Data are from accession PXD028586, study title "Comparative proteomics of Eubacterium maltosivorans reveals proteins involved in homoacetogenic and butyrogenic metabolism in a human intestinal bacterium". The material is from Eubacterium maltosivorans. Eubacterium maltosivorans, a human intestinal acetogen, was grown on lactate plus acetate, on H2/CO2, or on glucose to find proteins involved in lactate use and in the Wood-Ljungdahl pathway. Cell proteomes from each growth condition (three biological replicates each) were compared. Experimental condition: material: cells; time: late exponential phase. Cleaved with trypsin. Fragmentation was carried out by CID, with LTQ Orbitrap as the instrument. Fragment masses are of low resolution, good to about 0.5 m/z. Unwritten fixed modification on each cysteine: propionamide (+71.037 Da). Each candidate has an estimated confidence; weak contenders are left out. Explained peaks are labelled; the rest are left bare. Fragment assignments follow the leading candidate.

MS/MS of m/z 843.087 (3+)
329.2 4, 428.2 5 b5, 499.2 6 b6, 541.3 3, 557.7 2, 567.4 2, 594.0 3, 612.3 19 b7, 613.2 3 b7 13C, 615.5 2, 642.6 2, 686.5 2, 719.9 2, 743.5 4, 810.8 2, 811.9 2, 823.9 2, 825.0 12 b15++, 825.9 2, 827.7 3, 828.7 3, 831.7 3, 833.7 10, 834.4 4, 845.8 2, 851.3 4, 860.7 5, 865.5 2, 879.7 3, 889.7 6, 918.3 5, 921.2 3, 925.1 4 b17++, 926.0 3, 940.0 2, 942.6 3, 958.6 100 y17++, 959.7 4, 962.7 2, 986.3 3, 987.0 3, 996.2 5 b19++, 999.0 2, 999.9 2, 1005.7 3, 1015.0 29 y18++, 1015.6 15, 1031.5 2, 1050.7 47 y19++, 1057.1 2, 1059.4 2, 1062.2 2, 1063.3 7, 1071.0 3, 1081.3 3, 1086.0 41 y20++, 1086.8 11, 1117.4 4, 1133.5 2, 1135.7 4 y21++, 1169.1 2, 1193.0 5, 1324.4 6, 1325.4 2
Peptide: AADVAALPYDVYNREEAAAAVYGK
Posterior probability: 0.99
Also possible: none in contention
PTMs: none | Elemental formula: C113H171N29O37 | Calculated monoisotopic mass: 2526.2391 Da | Intensity explained: 60% | Bond coverage: 8 of 23 | Protein match: DUF1015 domain-containing protein (CPZ25_016595, A0A4P9CDU8) | Location: 17-40 | Neutral mass: 2526.239 Da